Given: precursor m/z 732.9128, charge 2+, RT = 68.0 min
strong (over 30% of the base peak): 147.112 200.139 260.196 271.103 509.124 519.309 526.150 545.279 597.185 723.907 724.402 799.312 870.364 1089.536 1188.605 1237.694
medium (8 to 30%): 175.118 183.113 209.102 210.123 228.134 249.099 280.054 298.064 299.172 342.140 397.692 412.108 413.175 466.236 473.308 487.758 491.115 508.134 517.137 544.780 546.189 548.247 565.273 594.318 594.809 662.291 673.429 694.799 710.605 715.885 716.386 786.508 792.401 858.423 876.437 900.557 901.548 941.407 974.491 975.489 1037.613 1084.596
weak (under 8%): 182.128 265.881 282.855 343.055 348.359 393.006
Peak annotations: 147.112: y1 +K; 260.196: y2 +L; 473.308: y4 +NV; 673.429: y6 +TV; 786.508: y7 +I; 900.557: y8 +N; 1037.613: y9 +H; 519.309: y9²⁺; 1237.694: y11 +AE; 228.134: b2 +QV; 299.172: b3 +A; 565.273: b5 +EH; 792.401: b7 +NI; 210.123: b2-H2O; 548.247: b5-NH3; 662.291: b6-NH3; 974.491: b9-H2O; 975.489: b9-NH3; 487.758: b9-H2O²⁺; 1089.536: b10-NH3; 544.780: b10-H2O²⁺; 545.279: b10-NH3²⁺; 1188.605: b11-NH3; 594.318: b11-H2O²⁺; 594.809: b11-NH3²⁺; 200.139: a2; 723.907: p-H2O²⁺; 724.402: p-NH3²⁺
Candidate sequences:
1. QVAEHNITVNVLK - confident, 99%
Molecular formula: C64H109N19O20; Monoisotopic mass: 1463.8096 Da; Error: +1.0 ppm; Share of listed intensity explained: 50%; Cleavages seen: 9 of 12; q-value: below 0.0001; Observed mass: 1463.811 Da

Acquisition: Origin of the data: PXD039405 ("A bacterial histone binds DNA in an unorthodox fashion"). Recorded for this sample: organism: Bdellovibrio bacteriovorus; material: cells; extract: whole cell extract; method: Q Exactive, HCD, 120 min gradient. Protease for the digest: trypsin. Acquired with HCD fragmentation.